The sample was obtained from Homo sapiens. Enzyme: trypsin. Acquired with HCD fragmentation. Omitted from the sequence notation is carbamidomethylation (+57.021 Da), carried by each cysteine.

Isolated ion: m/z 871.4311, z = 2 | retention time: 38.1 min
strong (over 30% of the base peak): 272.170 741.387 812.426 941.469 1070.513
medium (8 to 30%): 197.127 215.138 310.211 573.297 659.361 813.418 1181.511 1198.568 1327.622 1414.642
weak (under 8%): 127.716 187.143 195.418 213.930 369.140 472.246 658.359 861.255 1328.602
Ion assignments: 272.170: y2 +PR; 472.246: y4 +AE; 573.297: y5 +T; 741.387: y7 +PA; 812.426: y8 +A; 941.469: y9 +E; 1070.513: y10 +Q[+0.9840]; 1198.568: y11 +Q; 1327.622: y12 +E; 1414.642: y13 +S; 215.138: b2 +LT; 197.127: b2-H2O; 310.211: b3-H2O; 187.143: a2
Proposed peptide: LTLSEQQ[+0.9840]EAPATAEPR
P(correct): 0.98
Formula: C73H120N20O29
Intensity explained: 86%